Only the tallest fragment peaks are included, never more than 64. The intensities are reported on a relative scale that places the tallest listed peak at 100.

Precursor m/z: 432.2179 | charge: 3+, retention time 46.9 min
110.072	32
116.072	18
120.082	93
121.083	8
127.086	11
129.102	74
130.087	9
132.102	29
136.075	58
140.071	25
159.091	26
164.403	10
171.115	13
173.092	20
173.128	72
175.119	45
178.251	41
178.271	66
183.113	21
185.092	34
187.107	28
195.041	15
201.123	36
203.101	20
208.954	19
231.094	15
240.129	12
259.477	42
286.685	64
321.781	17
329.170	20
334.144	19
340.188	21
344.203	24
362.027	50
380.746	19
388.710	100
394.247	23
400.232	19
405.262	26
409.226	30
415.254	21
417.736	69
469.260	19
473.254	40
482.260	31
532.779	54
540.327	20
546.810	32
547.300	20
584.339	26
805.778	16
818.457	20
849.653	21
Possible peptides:
1) ETTEFDQLRR [99%]
Modified residues: none; Formula: C54H87N17O20; Mass error: +0.4 ppm; Measured neutral mass: 1293.632 Da
Peak annotations: 120.08 = imm F, 121.08 = imm F isotope, 175.12 = y(1), 203.10 = a(2), 231.09 = b(2), 286.69 = y(4) 2+, 344.20 = y(5) 2+, 409.23 = y(6)-NH3 2+, 417.74 = y(6) 2+, 473.25 = y(7)-H2O 2+, 482.26 = y(7) 2+, 532.78 = y(8) 2+

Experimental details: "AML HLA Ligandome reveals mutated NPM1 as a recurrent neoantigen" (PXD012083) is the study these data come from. Sample organism: Homo sapiens. No protease was used to prepare these peptides. Precursor fragmentation: HCD.